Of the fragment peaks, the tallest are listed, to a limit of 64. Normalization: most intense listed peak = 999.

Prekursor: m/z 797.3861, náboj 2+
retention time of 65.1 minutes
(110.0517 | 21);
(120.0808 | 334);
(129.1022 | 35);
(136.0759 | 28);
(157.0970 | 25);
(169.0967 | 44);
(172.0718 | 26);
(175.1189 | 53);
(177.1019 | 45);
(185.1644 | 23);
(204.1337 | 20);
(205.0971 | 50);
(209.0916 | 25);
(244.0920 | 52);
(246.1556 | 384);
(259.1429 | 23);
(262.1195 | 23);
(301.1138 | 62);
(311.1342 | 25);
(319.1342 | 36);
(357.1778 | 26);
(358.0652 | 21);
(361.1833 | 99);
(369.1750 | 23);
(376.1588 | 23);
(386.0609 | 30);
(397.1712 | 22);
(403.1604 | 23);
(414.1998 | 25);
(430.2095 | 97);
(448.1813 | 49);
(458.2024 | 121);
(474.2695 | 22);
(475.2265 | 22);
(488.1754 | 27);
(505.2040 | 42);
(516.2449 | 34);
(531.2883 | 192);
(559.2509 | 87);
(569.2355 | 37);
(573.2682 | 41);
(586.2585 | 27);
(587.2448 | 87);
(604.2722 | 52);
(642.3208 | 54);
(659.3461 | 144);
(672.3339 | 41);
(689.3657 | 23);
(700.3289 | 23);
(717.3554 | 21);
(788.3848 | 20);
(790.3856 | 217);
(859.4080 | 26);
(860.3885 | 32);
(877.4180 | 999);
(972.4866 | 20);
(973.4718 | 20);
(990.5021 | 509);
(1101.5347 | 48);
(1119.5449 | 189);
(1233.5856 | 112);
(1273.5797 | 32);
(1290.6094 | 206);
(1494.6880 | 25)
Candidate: VGFGNEISMQGLDAR (secure, 99%)
Mass error: -2.5 ppm | Share of listed intensity explained: 87% | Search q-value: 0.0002
Matched peaks:
120.0808: imm. F
129.1022: a2+
157.0970: b2+
172.0718: internal-GN
175.1189: y1+
177.1019: internal-GF-CO
205.0971: internal-GF
244.0920: internal-NE
246.1556: y2+
262.1195: internal-GFG
301.1138: internal-GNE
357.1778: internal-NEI
361.1833: b4+
376.1588: internal-GFGN
414.1998: internal-GNEI
430.2095: y8-H2O++
448.1813: internal-FGNE
458.2024: b5-NH3+
474.2695: y4+
475.2265: b5+
531.2883: y5+
586.2585: b6-H2O+
587.2448: b6-NH3+
604.2722: b6+
642.3208: y6-NH3+
659.3461: y6+
689.3657: a7+
700.3289: b7-NH3+
717.3554: b7+
788.3848: precursor-H2O++
790.3856: y7+
859.4080: y8-H2O+
860.3885: y8-NH3+
877.4180: y8+
972.4866: y9-H2O+
973.4718: y9-NH3+
990.5021: y9+
1101.5347: y10-H2O+
1119.5449: y10+
1233.5856: b12+
1273.5797: y12-NH3+
1290.6094: y12+
1494.6880: y14+

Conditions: The sample was taken from Segatella baroniae B14. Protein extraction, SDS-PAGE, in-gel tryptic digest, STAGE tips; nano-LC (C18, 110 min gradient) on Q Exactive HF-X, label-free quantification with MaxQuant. The sample: strain: B14; material: cells; medium: M2-B. Proteolytic enzyme: trypsin. Peptide fragmentation: HCD.